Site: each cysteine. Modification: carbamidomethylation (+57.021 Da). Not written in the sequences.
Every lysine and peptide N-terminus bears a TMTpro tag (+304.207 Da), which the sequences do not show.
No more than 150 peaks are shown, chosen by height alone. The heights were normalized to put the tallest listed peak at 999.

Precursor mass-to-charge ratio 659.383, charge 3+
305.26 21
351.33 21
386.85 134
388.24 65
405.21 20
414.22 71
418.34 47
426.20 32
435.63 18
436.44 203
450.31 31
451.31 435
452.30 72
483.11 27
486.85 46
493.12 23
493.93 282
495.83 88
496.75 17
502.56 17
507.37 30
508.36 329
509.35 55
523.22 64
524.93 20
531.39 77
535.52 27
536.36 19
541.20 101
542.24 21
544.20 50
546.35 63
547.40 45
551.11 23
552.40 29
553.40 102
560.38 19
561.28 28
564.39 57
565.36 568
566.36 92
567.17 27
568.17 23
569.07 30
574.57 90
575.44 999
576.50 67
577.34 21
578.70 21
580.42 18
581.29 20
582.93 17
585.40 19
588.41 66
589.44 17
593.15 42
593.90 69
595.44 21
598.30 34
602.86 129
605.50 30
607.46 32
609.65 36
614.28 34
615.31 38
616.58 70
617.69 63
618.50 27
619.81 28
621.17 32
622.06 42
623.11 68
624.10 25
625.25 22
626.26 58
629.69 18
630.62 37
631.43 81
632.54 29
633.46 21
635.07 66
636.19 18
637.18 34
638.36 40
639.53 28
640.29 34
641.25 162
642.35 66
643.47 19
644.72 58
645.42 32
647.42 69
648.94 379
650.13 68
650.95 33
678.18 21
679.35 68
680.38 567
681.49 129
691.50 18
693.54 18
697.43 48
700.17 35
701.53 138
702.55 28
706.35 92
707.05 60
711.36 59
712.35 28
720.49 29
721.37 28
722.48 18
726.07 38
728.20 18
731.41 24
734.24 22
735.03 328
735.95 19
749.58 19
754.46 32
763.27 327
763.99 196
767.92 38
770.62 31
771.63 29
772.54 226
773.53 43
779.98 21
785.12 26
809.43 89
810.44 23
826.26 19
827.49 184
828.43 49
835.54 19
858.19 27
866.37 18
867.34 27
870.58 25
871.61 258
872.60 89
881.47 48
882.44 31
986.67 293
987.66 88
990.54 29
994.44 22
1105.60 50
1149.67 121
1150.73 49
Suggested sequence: LIGLAVDYFDGGK [confident, 99%]
Calculated monoisotopic mass: 1975.1276 Da; Bond coverage: 12 of 12; Species: Homo sapiens; Neutral mass: 1975.127 Da; Order taken from the database: none
Explained peaks:
386.85,b5^2+
418.34,b1
436.44,b6^2+
451.31,y1
452.30,y1 M+1
493.93,b7^2+
495.83,y6^2+
508.36,y2
509.35,y2 M+1
531.39,b2
553.40,y7^2+
565.36,y3
566.36,y3 M+1
575.44,b8^2+
588.41,b3
589.44,b3 M+1
602.86,y8^2+
648.94,b9^2+
680.38,y4
681.49,y4 M+1
701.53,b4
702.55,b4 M+1
706.35,b10^2+
735.03,b11^2+
763.27,b12^2+
772.54,b5
773.53,b5 M+1
809.43,y5-H2O
827.49,y5
828.43,y5 M+1
871.61,b6
872.60,b6 M+1
986.67,b7
987.66,b7 M+1
990.54,y6
1105.60,y7
1149.67,b8
1150.73,b8 M+1

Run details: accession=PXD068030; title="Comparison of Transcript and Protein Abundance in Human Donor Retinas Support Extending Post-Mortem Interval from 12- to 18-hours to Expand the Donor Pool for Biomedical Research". The specimen is from Homo sapiens. Experimental condition: material: retina (macular punch inferior to fovea); mixed in multiplex: post-mortem interval 12 h and 18 h, 7 donors; fraction: high pH fraction 33% acetonitrile. Proteolysis was carried out with trypsin. Note that the data were acquired on Orbitrap Eclipse with CID fragmentation. MS2 resolution: low (0.5 m/z tolerance).